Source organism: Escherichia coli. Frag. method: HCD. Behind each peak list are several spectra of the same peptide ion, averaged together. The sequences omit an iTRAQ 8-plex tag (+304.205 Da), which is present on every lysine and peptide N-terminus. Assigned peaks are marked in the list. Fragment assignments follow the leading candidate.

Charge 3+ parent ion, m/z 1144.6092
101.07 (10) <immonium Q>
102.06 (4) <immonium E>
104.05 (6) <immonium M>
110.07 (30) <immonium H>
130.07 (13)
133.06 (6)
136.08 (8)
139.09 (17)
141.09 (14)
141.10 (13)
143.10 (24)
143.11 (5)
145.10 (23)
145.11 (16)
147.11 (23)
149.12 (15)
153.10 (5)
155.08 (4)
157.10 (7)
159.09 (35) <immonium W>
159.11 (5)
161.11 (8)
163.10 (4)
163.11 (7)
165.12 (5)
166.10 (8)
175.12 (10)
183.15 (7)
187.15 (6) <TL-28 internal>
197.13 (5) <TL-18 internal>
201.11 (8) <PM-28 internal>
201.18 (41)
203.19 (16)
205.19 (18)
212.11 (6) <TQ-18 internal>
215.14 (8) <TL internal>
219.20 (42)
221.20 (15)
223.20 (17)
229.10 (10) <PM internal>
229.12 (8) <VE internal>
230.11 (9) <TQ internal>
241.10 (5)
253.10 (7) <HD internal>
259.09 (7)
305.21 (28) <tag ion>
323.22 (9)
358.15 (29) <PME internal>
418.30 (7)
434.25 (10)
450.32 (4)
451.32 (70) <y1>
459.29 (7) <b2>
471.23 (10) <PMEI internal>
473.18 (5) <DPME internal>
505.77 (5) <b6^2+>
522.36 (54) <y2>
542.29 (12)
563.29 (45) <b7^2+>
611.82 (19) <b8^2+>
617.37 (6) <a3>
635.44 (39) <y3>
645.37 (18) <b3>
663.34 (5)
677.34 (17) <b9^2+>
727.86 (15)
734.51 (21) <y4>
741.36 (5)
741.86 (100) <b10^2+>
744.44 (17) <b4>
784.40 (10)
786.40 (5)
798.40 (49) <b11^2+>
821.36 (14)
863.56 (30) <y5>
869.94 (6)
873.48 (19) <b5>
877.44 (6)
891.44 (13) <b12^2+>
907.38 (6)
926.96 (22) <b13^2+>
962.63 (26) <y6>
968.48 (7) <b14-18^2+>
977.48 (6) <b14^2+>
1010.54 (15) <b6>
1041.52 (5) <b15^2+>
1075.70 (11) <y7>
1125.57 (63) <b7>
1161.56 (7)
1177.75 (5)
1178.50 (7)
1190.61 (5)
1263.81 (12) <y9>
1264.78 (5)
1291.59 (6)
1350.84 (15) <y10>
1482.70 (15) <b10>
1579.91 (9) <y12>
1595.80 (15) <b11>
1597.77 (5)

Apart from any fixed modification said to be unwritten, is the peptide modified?
No.

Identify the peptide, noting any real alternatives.
PGWVEHDPMEIWATQSSTLVEVLAK
Match probability: 99%

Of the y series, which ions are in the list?
y1, y2, y3, y4, y5, y6, y7, y9, y10 and y12.

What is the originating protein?
Glycerol kinase (glpK, P0A6F3), residues 43 to 67.

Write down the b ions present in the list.
b2, b3, b4, b5, b6, b7, b8, b9, b10, b11, b12, b13, b14 and b15.